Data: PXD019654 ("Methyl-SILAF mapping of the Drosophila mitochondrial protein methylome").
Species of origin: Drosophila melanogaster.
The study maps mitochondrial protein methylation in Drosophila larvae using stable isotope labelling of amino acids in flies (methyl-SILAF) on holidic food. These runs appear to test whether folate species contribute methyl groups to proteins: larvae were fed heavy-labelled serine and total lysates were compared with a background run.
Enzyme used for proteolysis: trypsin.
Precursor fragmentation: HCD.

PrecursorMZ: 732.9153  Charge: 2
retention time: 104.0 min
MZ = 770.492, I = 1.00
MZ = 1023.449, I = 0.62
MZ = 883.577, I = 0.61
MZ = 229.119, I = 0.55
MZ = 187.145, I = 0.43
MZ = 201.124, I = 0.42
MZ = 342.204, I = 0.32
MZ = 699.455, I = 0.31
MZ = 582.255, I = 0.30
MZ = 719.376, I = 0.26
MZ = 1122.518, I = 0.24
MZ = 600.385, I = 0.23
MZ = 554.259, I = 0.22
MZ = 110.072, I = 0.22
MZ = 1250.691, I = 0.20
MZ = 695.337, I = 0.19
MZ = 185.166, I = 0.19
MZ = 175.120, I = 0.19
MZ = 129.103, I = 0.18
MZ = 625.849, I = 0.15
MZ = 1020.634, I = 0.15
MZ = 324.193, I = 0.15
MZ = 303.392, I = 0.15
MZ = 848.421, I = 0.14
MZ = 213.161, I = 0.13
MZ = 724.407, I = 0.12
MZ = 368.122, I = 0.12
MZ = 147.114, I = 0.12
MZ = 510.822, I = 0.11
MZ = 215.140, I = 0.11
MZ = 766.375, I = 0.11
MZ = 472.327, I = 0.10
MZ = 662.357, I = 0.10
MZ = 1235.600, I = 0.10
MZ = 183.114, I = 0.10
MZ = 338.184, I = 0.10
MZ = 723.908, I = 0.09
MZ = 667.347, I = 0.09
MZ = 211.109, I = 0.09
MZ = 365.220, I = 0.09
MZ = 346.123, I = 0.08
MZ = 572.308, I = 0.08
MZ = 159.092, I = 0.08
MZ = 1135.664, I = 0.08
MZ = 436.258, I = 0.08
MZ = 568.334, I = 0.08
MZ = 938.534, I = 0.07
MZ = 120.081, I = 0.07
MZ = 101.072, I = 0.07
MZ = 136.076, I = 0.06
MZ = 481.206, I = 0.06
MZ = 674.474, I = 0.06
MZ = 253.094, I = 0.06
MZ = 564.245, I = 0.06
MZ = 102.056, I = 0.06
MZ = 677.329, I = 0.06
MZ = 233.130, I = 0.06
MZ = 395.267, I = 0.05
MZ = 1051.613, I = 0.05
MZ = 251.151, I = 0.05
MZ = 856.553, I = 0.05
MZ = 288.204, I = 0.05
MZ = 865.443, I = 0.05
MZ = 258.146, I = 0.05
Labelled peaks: 175.12 y1 +R, 288.20 y2 +I, 472.33 y4 +AI, 600.39 y5 +Q, 699.46 y6 +V, 770.49 y7 +A, 883.58 y8 +L, 1020.63 y9 +H, 510.82 y9++, 1135.66 y10 +D, 568.33 y10++, 1250.69 y11 +D, 625.85 y11++, 215.14 b2 +TI, 582.26 b5 +DDH, 695.34 b6 +L, 766.38 b7 +A, 865.44 b8 +V, 564.25 b5-H2O, 677.33 b6-H2O, 187.15 a2, 554.26 a5, 667.35 a6, 723.91 precursor-H2O++, 724.41 precursor-NH3++, 201.12 int. ID-CO, 229.12 int. ID, 251.15 int. HL, 253.09 int. DH, 368.12 int. DDH, 481.21 int. IDDH, 101.07 Imm-Q, 110.07 Imm-H
Likeliest peptide: TIDDHLAVQAIIR
Reliability: very high, 99%
Error: +4.4 ppm
Intensity explained: 63%
Cleavages seen: 10 of 12
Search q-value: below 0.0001
Protein match: 2-oxoglutarate dehydrogenase, mitochondrial (Ogdh1, A8JNU6)
Position in protein: 123-135
Protein's organism: Drosophila melanogaster